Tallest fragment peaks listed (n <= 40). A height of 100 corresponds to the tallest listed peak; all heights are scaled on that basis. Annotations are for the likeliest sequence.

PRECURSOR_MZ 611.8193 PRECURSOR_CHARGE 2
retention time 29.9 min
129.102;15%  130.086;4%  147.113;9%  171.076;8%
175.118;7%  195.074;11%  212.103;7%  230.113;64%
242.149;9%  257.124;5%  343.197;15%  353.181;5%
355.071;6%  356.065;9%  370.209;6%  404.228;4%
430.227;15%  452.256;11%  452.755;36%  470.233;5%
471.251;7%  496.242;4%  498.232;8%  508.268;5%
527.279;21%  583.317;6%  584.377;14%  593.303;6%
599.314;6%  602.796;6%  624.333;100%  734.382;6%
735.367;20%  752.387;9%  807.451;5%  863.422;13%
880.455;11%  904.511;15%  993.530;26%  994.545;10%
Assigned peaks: 147.11: y1 +K, 430.23: y4 +PGE, 527.28: y5 +P, 624.33: y6 +P, 752.39: y7 +Q, 880.46: y8 +Q, 993.53: y9 +L, 230.11: b2 +TQ, 343.20: b3 +L, 471.25: b4 +Q, 599.31: b5 +Q, 129.10: y1-H2O, 130.09: y1-NH3, 734.38: y7-H2O, 735.37: y7-NH3, 863.42: y8-NH3, 212.10: b2-H2O, 242.15: QL internal, 257.12: QQ internal, 370.21: QLQ internal
Candidate: TQLQQPPPGEK
Conf.: 0.99
Alternatives: none in contention
Mass error: -9.2 ppm
Matched intensity: 67%
Bonds covered: 7 of 10
Neutral mass: 1221.624 Da
Residues whose order the peaks leave open: T1-Q2, P8-E10

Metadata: Species: Cricetulus griseus. Experimental condition: strain: CHO-K1 (monoclonal antibody producing); material: cells; medium: SFM-II; treatment: temperature shift to 31 °C. The sample was digested using trypsin. These are HCD spectra acquired on Orbitrap Eclipse.